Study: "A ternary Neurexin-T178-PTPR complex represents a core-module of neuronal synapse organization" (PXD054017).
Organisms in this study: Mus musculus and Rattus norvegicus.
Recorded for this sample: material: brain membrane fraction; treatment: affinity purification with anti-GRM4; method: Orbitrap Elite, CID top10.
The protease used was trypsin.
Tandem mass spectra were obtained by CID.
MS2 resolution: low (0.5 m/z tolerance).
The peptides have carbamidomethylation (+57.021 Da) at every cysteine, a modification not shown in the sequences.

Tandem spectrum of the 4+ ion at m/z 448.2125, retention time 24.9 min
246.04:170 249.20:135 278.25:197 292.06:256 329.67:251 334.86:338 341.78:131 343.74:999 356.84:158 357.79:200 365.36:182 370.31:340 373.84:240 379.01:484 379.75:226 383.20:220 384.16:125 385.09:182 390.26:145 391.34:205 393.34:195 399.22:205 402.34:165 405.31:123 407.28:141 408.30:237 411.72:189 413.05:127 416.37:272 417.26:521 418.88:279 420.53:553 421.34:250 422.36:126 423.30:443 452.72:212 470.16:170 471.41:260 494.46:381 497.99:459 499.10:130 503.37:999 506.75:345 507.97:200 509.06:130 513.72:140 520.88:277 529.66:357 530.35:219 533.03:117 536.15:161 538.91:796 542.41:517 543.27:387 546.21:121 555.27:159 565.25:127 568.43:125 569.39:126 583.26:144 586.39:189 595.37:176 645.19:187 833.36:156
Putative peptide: [+27.9949]-HGSKYLATASTM[+15.9949]DHAR, 45%; or HGS[+27.9949]KYLATASTM[+15.9949]DHAR, 30%; or HGSK[+27.9949]YLATASTM[+15.9949]DHAR, 5%
The fragments leave the site open.
Peak annotations (best match): [(246.04, "y(2)"), (357.79, "b(6)++"), (383.20, "y(3)"), (393.34, "b(7)++"), (417.26, "y(7)++"), (452.72, "y(8)++"), (494.46, "y(13)+++ or y(9)-H2O++"), (497.99, "y(4)"), (499.10, "y(4) M+1"), (503.37, "y(9)++"), (538.91, "y(10)++"), (542.41, "y(15)+++"), (583.26, "b(5)-H2O"), (595.37, "y(11)++"), (645.19, "y(5)"), (833.36, "y(7)")]